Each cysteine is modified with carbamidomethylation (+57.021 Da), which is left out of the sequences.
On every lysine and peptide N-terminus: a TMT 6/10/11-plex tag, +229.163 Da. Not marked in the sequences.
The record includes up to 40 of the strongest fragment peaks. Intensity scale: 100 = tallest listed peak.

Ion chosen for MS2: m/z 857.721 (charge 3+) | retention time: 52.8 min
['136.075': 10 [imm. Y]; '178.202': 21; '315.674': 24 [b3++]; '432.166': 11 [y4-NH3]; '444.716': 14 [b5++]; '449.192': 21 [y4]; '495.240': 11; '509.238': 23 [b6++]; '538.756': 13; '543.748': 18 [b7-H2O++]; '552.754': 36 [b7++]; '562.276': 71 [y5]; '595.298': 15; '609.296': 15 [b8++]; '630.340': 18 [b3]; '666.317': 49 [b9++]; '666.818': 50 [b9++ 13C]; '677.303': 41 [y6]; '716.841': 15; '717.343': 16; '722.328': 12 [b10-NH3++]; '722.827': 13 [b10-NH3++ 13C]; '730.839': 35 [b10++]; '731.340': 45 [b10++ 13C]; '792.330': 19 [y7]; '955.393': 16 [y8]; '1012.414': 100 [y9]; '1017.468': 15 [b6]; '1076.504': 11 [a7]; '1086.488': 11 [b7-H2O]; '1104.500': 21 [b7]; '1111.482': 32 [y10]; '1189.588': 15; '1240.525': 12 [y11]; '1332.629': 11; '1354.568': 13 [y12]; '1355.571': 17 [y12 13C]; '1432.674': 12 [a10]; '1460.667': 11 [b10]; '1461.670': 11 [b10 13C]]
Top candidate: REDEEESLNEVGYDDIGGCR
Match probability: 99%
PTMs: only the fixed ones; Theoretical neutral mass: 2570.1394 Da; Explained intensity: 87%; Backbone bonds with an ion: 13 of 19; Protein: Transitional endoplasmic reticulum ATPase (Vcp, Q01853); Position in protein: 191-210; Taxon: Mus musculus; Precursor neutral mass: 2570.141 Da

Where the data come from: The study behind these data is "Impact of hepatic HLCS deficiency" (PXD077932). Sampled organism(s): Mus musculus. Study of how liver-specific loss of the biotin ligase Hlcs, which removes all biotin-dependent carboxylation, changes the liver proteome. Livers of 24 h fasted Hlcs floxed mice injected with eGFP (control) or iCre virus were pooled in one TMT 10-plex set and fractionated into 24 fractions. Sample conditions: run type: fraction series; material: liver; genotype: Hlcs floxed; time: 24 h fasted; tmt mix: eGFP-injected control and iCre-injected Hlcs liver knockout; fraction: 21. Proteins were subjected to digestion with trypsin. Instrument: Orbitrap Fusion Lumos (fragmentation by HCD).